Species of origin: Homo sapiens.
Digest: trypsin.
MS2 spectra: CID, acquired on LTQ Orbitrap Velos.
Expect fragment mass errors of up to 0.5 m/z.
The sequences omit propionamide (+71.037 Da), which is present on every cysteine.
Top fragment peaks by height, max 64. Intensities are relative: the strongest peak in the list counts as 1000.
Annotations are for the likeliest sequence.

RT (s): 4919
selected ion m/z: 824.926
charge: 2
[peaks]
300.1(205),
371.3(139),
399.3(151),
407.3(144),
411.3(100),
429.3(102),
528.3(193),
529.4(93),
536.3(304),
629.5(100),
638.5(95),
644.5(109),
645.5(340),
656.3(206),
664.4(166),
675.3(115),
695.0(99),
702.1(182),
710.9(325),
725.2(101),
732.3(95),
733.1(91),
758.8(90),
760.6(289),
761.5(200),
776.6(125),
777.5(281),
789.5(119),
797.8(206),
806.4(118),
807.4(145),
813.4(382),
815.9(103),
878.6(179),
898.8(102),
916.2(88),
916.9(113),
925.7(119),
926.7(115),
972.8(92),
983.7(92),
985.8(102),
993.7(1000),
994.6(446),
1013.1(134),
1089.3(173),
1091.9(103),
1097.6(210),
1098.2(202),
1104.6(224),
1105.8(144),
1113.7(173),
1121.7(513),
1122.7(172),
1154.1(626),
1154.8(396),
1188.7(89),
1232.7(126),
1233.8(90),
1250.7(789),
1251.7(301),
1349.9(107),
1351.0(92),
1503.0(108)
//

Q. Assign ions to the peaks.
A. 407.3 (y3+), 536.3 (y4+), 993.7 (y8+), 1121.7 (y9+), 1250.7 (y10+), 1349.9 (y11+), 675.3 (y11++), 732.3 (y12++), 300.1 (b3+), 399.3 (b4+), 528.3 (b5+), 656.3 (b6+), 1113.7 (b10+), 1503.0 (b13+), 1104.6 (y9-NH3+), 1232.7 (y10-H2O+), 638.5 (b6-H2O+), 371.3 (a4+), 815.9 (precursor-H2O++), 994.6 (y8+ isotope), 1105.8 (y9-NH3+ isotope), 1122.7 (y9+ isotope), 1233.8 (y10-H2O+ isotope), 1251.7 (y10+ isotope), 1351.0 (y11+ isotope)

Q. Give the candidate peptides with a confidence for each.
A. GELVEKTKDLEEMK
Probability correct: 99%

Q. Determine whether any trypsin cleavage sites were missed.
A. missed=2; after K6 and K8.